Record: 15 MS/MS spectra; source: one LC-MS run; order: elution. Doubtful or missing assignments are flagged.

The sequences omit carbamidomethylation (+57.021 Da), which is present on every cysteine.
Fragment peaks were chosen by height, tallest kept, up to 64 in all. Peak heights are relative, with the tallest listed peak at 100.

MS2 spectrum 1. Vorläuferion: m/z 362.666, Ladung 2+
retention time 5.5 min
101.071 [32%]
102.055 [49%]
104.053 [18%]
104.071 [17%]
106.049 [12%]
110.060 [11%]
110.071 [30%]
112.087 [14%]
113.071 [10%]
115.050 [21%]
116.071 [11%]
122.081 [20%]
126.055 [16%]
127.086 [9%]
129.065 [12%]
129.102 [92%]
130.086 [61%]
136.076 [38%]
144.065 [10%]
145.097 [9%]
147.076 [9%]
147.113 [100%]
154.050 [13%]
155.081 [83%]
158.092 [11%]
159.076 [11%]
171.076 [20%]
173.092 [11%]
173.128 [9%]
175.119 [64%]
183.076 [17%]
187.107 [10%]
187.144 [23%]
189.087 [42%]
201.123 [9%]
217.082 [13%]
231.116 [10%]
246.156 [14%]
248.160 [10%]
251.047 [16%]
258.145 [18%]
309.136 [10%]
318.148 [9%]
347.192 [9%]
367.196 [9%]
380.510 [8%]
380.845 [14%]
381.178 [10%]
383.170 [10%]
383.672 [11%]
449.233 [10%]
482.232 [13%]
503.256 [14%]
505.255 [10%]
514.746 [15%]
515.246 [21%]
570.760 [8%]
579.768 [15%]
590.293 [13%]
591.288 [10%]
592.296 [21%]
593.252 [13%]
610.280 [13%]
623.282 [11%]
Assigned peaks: none made
Suggested sequence: no reliable match

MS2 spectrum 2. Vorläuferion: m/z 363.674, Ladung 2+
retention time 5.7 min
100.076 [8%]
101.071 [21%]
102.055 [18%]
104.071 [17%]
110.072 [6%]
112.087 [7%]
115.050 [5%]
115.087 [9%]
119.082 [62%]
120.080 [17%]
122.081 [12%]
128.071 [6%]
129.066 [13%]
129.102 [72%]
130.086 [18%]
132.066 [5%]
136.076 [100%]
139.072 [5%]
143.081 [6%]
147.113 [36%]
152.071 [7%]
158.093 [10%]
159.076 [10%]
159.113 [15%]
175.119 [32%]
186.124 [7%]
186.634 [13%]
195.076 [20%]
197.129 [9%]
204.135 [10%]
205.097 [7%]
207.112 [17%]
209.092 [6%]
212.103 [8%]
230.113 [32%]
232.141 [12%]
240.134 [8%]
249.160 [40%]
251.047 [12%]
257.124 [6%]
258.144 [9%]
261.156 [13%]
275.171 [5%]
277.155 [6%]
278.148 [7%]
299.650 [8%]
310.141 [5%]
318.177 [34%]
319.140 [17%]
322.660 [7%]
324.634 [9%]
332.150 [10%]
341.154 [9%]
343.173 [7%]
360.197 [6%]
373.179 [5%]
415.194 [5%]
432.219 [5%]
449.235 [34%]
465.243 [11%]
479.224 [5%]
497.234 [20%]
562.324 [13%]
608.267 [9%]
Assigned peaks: none made
Suggested sequence: not identified

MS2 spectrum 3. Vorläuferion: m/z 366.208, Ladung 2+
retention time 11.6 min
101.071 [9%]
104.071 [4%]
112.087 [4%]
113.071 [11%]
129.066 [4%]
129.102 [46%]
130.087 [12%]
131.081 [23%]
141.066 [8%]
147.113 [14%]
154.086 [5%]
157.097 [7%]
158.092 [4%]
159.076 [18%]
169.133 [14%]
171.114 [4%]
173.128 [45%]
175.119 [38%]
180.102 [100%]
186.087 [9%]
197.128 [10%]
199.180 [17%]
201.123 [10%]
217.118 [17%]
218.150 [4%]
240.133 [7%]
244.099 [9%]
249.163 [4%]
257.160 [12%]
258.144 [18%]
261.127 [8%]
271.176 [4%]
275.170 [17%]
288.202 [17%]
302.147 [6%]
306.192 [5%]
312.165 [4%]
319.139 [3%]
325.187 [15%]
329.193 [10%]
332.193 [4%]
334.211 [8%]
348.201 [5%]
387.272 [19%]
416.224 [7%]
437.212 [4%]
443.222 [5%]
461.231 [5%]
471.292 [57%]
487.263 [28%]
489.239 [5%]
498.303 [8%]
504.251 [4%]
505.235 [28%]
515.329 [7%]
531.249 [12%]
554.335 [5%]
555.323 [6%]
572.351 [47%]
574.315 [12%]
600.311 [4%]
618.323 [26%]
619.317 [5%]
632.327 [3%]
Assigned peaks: none made
Suggested sequence: no reliable match

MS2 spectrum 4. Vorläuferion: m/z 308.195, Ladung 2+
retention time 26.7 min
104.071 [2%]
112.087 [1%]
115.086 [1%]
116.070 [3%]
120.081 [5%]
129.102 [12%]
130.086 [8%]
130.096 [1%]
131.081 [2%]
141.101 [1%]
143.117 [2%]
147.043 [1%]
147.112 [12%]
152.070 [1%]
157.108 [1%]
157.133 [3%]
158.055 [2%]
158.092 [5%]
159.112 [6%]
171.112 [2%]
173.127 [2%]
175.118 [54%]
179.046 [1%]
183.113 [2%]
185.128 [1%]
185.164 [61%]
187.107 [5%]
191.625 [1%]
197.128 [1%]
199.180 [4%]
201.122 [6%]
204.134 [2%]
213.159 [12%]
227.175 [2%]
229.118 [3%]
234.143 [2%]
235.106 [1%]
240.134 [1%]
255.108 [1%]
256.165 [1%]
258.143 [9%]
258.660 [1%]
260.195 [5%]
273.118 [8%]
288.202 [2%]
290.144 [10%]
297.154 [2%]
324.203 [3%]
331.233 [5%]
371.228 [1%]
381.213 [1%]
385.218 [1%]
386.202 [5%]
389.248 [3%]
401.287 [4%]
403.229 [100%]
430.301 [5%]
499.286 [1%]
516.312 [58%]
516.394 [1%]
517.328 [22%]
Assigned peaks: 129.102 y1-H2O | 130.086 y1-NH3 | 143.117 internal IG-CO | 147.112 y1 | 171.112 internal IG | 185.164 a2 | 187.107 y2-NH3 | 204.134 y2 | 213.159 b2 | 258.143 y3-NH3 | 258.660 y6++ | 386.202 y5-NH3 | 403.229 y5 | 499.286 y6-NH3 | 516.312 y6
Suggested sequence: VIGAAGK (prob. 35%)

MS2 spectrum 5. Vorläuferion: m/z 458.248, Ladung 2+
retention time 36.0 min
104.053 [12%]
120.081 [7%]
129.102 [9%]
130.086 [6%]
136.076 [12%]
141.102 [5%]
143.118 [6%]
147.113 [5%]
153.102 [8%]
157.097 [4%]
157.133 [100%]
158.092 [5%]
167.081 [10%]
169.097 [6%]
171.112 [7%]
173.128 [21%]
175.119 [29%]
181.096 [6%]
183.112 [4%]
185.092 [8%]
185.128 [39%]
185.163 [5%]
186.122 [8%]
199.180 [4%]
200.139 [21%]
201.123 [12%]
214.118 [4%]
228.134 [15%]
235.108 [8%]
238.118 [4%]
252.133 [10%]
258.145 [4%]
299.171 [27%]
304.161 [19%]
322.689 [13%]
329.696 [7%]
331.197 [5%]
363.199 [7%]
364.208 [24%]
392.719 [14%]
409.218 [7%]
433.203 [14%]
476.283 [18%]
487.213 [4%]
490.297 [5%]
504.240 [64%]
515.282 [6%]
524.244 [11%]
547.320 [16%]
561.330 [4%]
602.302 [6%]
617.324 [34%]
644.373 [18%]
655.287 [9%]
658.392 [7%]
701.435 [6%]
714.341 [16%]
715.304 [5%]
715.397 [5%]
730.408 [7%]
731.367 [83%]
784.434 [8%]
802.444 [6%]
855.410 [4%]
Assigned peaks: 157.133 a2 | 158.092 y1-NH3 | 175.119 y1 | 185.128 b2 | 200.139 internal LN-CO | 228.134 internal LN | 299.171 b3 | 304.161 y2 | 433.203 y3 | 487.213 y4-NH3 | 504.240 y4 | 617.324 y5 | 714.341 y6-NH3 | 731.367 y6
Suggested sequence: ALNIAEER (prob. 95%)
Calculated mass: 914.4821 Da; Stretches of unproven order: A1-L2

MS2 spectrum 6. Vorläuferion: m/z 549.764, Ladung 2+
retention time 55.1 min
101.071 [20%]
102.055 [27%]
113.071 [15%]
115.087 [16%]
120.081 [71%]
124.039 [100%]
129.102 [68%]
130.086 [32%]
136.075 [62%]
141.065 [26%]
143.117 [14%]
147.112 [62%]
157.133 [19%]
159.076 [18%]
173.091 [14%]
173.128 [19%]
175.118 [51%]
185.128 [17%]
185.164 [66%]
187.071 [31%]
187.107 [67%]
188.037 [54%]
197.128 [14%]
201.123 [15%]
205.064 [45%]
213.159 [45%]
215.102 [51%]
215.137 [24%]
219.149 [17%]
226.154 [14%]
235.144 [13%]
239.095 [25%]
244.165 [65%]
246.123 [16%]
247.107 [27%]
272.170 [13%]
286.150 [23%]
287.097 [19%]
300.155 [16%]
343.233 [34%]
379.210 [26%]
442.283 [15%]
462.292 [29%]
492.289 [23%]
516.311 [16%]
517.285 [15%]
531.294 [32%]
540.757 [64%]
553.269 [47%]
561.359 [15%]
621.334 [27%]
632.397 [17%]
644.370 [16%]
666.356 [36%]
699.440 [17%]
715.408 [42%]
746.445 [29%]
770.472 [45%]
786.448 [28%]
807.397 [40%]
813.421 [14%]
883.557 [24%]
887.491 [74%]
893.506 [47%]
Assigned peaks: 101.071 a1 | 102.055 imm E | 120.081 imm F | 136.075 imm Y | 175.118 y1 | 379.210 y3 | 492.289 y4 | 540.757 parent-H2O++ | 621.334 y5 | 807.397 y7
Suggested sequence: QYGEEIGFR (prob. 85%)
Calculated mass: 1097.5142 Da; Stretches of unproven order: Q1-Y2, G3-E4, G7-F8

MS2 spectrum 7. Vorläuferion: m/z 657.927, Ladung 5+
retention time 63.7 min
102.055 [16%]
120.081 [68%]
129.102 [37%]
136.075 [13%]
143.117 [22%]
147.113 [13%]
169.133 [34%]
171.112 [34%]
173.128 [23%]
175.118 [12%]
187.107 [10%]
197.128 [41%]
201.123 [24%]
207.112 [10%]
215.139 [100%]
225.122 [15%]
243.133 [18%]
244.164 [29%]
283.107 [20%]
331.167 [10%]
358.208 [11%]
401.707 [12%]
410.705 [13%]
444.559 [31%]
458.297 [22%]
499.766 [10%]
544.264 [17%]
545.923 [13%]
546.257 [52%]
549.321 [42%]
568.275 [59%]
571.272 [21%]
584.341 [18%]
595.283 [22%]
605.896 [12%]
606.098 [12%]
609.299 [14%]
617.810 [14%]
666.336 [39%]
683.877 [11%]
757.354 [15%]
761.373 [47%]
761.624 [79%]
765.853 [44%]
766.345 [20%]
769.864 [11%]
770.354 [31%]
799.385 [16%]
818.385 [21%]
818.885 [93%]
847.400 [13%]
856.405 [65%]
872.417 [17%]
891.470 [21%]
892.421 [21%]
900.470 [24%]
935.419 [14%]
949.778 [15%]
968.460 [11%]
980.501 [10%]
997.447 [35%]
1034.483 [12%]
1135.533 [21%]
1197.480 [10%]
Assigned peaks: none made
Suggested sequence: unassigned

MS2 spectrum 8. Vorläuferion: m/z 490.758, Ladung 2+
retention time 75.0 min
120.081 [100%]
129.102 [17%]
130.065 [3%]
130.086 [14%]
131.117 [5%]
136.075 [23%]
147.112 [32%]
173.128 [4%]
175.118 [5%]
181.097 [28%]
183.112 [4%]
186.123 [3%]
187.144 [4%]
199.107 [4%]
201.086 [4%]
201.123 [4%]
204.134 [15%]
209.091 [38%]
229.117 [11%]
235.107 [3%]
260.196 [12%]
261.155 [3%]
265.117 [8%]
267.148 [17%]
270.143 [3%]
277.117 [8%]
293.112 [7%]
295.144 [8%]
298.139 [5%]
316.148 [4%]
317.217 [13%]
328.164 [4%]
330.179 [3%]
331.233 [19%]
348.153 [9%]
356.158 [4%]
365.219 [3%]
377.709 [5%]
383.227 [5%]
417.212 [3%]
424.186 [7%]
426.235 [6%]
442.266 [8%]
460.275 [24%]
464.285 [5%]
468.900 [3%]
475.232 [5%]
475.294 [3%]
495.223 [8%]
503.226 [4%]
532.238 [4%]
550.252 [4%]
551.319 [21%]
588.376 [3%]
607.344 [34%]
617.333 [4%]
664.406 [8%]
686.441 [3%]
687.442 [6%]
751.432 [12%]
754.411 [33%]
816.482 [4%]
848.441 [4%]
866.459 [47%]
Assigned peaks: 120.081 imm F | 129.102 y1-H2O | 130.086 y1-NH3 | 147.112 y1 | 199.107 a2 | 201.086 internal EA | 209.091 b2-H2O | 260.196 y2 | 267.148 internal FF-CO | 277.117 internal FE | 295.144 internal FF | 331.233 y3 | 348.153 internal FEA | 356.158 b3-H2O | 377.709 y6++ | 424.186 internal FFE | 426.235 y7++ | 442.266 y4-H2O | 460.275 y4 | 495.223 internal FFEA | 503.226 b4-H2O | 607.344 y5 | 754.411 y6
Suggested sequence: EPFFEAIK (prob. 99%)
Calculated mass: 979.5015 Da; Stretches of unproven order: none

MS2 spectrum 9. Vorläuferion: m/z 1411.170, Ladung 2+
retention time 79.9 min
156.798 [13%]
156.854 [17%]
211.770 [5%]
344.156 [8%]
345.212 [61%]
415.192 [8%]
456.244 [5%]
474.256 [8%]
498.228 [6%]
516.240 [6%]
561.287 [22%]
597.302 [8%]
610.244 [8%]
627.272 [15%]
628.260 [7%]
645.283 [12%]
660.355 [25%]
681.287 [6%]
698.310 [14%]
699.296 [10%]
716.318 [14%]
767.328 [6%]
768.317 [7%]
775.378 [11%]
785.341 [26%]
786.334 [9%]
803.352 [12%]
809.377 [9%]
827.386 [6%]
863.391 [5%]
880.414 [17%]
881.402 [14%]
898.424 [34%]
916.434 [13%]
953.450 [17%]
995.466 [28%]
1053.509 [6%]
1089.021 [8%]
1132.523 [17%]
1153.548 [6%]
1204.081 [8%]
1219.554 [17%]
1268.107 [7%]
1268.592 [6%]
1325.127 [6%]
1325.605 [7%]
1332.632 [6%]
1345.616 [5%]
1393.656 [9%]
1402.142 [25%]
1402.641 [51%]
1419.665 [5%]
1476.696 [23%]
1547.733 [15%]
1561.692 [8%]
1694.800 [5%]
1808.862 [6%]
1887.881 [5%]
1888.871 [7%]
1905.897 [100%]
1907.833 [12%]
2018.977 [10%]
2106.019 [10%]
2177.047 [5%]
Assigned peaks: none made
Suggested sequence: none found

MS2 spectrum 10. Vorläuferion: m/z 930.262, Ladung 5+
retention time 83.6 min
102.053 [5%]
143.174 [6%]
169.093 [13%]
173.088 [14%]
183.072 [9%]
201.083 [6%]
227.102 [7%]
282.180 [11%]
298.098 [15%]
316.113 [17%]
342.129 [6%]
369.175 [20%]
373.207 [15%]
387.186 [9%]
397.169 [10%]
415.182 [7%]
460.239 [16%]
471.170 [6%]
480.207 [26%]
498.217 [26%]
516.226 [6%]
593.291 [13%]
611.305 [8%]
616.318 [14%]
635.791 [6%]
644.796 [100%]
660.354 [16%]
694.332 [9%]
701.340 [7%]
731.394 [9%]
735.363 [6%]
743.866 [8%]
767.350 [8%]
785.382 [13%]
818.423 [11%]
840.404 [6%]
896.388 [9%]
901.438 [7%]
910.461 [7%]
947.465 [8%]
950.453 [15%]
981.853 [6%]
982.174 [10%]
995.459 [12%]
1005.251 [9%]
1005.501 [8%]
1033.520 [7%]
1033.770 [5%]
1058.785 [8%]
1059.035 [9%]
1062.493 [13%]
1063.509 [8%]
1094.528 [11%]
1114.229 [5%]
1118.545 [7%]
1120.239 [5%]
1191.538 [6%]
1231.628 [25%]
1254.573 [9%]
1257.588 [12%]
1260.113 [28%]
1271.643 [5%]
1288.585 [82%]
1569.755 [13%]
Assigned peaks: none made
Suggested sequence: unassigned
Some peaks fit a peptide that may have been co-isolated: SAENSLYVVEGMQFER, charge 2, m/z 929.94; its peaks: 767.350 y6 | 896.388 y7 | 995.459 y8 | 1094.528 y9 | 1257.588 y10

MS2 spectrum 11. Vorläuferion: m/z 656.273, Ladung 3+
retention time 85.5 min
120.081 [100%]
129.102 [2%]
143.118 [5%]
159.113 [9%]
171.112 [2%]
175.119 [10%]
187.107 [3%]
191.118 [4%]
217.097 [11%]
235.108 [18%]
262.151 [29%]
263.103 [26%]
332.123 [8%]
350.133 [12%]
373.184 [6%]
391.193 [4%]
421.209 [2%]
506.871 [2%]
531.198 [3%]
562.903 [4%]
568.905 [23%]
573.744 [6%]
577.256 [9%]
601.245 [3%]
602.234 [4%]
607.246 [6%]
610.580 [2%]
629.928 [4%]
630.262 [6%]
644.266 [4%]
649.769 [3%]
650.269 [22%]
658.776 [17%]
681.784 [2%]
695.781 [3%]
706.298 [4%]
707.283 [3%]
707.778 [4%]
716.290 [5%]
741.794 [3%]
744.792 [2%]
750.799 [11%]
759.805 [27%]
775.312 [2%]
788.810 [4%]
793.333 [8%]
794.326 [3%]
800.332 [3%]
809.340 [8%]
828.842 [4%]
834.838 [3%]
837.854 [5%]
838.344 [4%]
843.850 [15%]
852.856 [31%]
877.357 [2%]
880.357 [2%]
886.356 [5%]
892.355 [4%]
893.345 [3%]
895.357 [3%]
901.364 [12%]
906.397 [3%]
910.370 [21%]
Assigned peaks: none made
Suggested sequence: unidentified

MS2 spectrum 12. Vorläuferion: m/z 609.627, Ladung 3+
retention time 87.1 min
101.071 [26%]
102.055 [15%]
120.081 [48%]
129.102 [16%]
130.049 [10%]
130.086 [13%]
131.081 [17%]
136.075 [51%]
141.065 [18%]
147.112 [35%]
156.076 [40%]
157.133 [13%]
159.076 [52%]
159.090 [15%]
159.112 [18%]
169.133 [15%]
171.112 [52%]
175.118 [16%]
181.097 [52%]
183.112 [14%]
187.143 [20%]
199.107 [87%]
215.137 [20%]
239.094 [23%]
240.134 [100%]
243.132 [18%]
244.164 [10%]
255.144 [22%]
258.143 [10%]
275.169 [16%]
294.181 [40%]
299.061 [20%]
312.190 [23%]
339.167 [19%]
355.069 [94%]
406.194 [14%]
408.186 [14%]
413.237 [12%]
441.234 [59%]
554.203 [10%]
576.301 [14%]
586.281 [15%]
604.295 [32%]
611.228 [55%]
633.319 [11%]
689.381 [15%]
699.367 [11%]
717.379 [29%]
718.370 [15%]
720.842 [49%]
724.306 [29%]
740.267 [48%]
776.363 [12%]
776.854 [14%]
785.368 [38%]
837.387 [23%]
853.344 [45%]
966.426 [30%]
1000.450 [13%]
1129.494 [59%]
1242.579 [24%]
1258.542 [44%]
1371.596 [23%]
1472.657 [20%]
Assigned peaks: none made
Suggested sequence: no peptide assigned

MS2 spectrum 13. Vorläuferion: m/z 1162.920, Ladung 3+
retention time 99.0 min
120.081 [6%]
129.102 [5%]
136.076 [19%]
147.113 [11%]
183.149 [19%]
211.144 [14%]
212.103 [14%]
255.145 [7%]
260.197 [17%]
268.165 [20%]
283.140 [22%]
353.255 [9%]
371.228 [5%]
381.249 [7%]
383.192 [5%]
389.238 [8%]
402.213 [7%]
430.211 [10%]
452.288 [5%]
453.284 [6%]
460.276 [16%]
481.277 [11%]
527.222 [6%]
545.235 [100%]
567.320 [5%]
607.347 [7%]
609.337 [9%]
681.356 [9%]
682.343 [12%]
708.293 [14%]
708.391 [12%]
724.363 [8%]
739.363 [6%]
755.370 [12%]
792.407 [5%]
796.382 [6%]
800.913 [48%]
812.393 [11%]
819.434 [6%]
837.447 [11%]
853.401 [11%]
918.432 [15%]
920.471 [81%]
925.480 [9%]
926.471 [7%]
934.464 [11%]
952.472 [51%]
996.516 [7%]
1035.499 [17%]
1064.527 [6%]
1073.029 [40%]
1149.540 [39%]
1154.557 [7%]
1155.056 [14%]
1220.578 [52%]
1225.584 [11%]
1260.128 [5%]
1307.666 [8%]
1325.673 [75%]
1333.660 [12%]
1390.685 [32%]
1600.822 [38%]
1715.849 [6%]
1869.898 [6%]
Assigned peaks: none made
Suggested sequence: not identified

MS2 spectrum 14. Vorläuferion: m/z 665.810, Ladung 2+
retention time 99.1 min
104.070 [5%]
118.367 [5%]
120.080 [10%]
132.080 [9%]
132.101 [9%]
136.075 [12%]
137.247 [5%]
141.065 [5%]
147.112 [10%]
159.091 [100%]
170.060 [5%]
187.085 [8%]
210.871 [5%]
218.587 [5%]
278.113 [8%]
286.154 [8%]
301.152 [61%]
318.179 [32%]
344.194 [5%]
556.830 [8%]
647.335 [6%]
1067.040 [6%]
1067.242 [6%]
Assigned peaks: none made
Suggested sequence: no confident match

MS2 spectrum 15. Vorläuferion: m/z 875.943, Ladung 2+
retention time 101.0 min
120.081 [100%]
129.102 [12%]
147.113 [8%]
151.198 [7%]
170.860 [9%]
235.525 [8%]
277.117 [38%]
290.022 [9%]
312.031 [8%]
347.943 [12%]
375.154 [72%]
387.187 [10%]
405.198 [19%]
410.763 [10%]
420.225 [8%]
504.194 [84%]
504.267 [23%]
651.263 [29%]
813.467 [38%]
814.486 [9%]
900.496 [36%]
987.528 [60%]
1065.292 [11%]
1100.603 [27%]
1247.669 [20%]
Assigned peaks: none made
Suggested sequence: no confident match

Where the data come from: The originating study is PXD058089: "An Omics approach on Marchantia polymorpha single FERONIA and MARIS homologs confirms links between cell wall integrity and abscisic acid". This sample is of Marchantia polymorpha origin. Protein digestion was performed with trypsin. Which instrument and fragmentation? Q Exactive Plus and HCD.